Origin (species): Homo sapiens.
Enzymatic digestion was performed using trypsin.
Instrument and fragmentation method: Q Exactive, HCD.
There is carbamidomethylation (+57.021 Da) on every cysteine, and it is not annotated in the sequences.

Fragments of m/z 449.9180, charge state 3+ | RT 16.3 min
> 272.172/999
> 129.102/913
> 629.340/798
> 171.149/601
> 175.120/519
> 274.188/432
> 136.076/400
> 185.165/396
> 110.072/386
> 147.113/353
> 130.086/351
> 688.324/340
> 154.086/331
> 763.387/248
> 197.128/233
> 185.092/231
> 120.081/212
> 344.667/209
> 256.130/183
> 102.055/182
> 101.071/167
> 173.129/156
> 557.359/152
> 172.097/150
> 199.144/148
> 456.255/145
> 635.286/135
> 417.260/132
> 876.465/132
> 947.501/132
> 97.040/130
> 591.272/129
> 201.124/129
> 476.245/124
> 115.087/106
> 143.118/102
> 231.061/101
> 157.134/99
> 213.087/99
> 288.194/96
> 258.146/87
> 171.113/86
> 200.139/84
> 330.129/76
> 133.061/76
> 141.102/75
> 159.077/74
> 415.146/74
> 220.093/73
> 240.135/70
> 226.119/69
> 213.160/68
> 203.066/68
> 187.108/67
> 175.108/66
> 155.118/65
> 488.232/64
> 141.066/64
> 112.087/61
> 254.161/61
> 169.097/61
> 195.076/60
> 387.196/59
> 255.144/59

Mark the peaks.
102.055 imm. E | 129.102 y1-H2O | 130.086 y1-NH3 | 147.113 y1 | 171.149 a2 | 199.144 b2 | 258.146 y2-H2O | 488.232 y4-H2O | 635.286 y5 | 763.387 y6 | 876.465 y7 | 947.501 y8

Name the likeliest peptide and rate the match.
VVTTAIKEETEK
Probability correct: 99%

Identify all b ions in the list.
b2.

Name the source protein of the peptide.
Dystonin (DST, Q03001), residues 3754 to 3765.

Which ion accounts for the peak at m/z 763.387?
The identity of the m/z 763.387 peak is y6: the last 6 residues (KEETEK), charge 1+.